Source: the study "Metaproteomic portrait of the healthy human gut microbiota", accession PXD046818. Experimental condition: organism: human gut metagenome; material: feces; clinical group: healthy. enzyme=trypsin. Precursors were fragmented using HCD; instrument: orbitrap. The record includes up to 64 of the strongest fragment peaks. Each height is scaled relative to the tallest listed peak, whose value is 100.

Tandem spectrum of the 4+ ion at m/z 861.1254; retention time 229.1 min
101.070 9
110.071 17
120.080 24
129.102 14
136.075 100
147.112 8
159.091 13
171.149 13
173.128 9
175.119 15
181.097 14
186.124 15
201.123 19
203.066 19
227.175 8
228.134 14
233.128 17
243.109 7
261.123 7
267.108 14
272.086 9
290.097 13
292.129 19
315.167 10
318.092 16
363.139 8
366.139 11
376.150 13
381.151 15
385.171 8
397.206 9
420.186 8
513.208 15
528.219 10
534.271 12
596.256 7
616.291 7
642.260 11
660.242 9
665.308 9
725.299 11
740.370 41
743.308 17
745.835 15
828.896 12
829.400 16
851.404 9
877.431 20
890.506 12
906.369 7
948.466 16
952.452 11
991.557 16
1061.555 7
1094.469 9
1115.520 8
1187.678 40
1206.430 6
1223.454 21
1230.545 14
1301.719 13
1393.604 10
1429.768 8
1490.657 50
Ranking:
  EHNFNTYSDDISDSLNVPYDYTSVMHYSK | 99%
Mods: none
Elemental formula: C151H213N37O54S
Monoisotopic mass: 3440.4779 Da
Explained intensity: 58%
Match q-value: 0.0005
Observed mass: 3440.472 Da
Annotated peaks:
101.070 9 n/a
110.071 17 immonium H
120.080 24 immonium F
129.102 14 y1-H2O
136.075 100 immonium Y
147.112 8 y1
159.091 13 n/a
171.149 13 n/a
173.128 9 int. IS-CO
175.119 15 n/a
181.097 14 n/a
186.124 15 n/a
201.123 19 int. IS
203.066 19 int. SD
227.175 8 n/a
228.134 14 int. LN
233.128 17 int. PY-CO
243.109 7 n/a
261.123 7 int. PY
267.108 14 b2
272.086 9 int. SDS-H2O
290.097 13 int. SDS
292.129 19 n/a
315.167 10 int. SLN
318.092 16 int. SDD
363.139 8 b3-H2O
366.139 11 n/a
376.150 13 int. PYD
381.151 15 b3
385.171 8 n/a
397.206 9 y3
420.186 8 n/a
513.208 15 n/a
528.219 10 b4
534.271 12 n/a
596.256 7 n/a
616.291 7 n/a
642.260 11 b5
660.242 9 n/a
665.308 9 y5
725.299 11 b6-H2O
740.370 41 n/a
743.308 17 b6
745.835 15 y12²⁺
828.896 12 n/a
829.400 16 n/a
851.404 9 y7
877.431 20 n/a
890.506 12 n/a
906.369 7 b7
948.466 16 n/a
952.452 11 y8
991.557 16 n/a
1061.555 7 n/a
1094.469 9 n/a
1115.520 8 y9
1187.678 40 n/a
1206.430 6 b10-NH3
1223.454 21 b10
1230.545 14 y10
1301.719 13 n/a
1393.604 10 y11
1429.768 8 n/a
1490.657 50 y12